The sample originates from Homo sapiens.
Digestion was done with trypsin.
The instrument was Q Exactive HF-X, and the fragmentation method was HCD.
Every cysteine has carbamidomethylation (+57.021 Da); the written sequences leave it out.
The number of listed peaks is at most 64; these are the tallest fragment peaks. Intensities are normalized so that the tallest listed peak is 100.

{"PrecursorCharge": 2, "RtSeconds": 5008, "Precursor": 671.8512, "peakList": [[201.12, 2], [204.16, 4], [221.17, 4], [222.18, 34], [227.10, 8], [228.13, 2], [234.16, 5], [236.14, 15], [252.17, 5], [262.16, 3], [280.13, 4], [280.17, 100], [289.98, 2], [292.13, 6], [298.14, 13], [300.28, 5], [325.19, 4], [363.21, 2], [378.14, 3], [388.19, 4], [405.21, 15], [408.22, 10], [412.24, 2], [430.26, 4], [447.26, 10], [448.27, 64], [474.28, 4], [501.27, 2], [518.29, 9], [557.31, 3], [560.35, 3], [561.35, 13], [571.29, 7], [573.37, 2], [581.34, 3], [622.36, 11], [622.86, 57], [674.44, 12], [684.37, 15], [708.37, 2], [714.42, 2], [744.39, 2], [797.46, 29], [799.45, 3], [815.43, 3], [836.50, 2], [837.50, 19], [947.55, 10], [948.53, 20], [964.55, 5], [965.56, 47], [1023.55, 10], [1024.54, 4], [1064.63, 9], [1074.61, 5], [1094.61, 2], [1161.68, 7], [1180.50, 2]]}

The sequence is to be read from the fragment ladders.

Given a precursor m/z of 671.8512 and a charge of 2+, the neutral mass equals 1341.688 Da.

With water plus a proton (19.018) as the starting point, the y ladder from the C-terminus reads:
y(n) 222.18: +203.16 = an open gap
y(n) 448.27: +226.09 = a gap (could be E + P, in either order)
y(n) 561.35: +113.08 = L/I
y(n) 674.44: +113.09 = L/I
y(n) 837.50: +163.06 = Y
y(n) 965.56: +128.06 = Q
y(n) 1064.63: +99.07 = V
y(n) 1161.68: +97.05 = P
MH+ - last y ion: 181.02 = T(+79.97)

Putting the steps together: T(+79.97)PVQYLL<gap 226.09><gap 203.16>. This is not a full sequence. Mass does not tell L from I, so L stands for either.

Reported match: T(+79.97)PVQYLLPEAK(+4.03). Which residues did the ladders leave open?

226.09: PE, 226.095 by calculation
203.16: AK(+4.03), 203.157 by calculation
Its calculated mass is 1341.688 Da, and the precursor gives 1341.688.

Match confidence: firm
Peak annotations: 222.18 y2 | 448.27 y4 | 561.35 y5 | 674.44 y6 | 837.50 y7 | 965.56 y8 | 1064.63 y9 | 1161.68 y10 | 581.34 y10++ | 378.14 b3 | 204.16 y2-H2O | 430.26 y4-H2O | 947.55 y8-H2O | 948.53 y8-NH3 | 474.28 y8-H2O++ | 280.17 b3-H3PO4 | 408.22 b4-H3PO4 | 571.29 b5-H3PO4 | 684.37 b6-H3PO4 | 797.46 b7-H3PO4 | 1023.55 b9-H3PO4 | 622.86 precursor-H3PO4++ | 227.10 internal-PE | 228.13 internal-VQ | 280.13 internal-PEA-H2O | 292.13 internal-QY | 298.14 internal-PEA | 325.19 internal-PVQ | 405.21 internal-QYL | 518.29 internal-QYLL | 714.42 internal-PVQYLL